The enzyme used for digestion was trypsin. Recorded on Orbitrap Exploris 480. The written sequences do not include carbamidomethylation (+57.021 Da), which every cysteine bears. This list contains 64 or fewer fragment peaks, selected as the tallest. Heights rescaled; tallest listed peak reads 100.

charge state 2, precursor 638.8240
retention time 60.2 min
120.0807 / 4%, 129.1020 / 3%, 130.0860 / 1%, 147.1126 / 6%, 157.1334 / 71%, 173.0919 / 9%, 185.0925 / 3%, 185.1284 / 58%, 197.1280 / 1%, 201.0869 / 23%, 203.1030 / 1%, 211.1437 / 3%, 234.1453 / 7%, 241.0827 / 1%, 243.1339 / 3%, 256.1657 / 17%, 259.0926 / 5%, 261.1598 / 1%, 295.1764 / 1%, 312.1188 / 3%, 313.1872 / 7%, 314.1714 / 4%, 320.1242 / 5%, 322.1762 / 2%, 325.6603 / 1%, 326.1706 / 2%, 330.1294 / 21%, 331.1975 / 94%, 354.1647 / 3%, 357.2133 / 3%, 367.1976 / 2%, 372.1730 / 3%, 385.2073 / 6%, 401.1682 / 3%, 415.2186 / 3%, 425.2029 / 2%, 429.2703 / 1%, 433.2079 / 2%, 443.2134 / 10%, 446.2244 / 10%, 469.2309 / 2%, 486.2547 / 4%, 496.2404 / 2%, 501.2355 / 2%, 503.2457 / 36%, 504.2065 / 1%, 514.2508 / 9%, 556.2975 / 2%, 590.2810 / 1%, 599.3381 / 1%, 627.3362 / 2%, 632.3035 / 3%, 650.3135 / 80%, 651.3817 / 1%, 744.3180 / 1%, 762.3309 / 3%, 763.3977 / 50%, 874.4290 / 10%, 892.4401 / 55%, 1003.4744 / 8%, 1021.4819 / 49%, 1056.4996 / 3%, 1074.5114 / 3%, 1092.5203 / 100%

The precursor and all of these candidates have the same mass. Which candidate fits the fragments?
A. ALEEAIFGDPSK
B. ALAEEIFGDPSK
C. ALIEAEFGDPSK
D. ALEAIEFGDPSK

ALAEEIFGDPSK, option B. b and y ions with a match: 14 for A, 16 for B, 10 for C and 13 for D.

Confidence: very strong
Assignments: imm. F 120.0807 | y1-H2O 129.1020 | y1-NH3 130.0860 | y1 147.1126 | a2 157.1334 | int. AE-CO 173.0919 | int. PS 185.0925 | b2 185.1284 | int. AE 201.0869 | y2 234.1453 | int. EE-H2O 241.0827 | int. EI 243.1339 | b3 256.1657 | int. EE 259.0926 | int. IF 261.1598 | int. AEE-H2O 312.1188 | y3-H2O 313.1872 | y3-NH3 314.1714 | int. FGD 320.1242 | y6 2+ 325.6603 | int. AEE 330.1294 | y3 331.1975 | a4 357.2133 | b4-H2O 367.1976 | b4 385.2073 | int. IFGD 433.2079 | int. LAEE 443.2134 | y4 446.2244 | a5 486.2547 | b5-H2O 496.2404 | y5 503.2457 | b5 514.2508 | a6 599.3381 | b6 627.3362 | y6-H2O 632.3035 | y6 650.3135 | y7 763.3977 | y8-H2O 874.4290 | y8 892.4401 | y9-H2O 1003.4744 | y9 1021.4819 | y10-H2O 1074.5114 | y10 1092.5203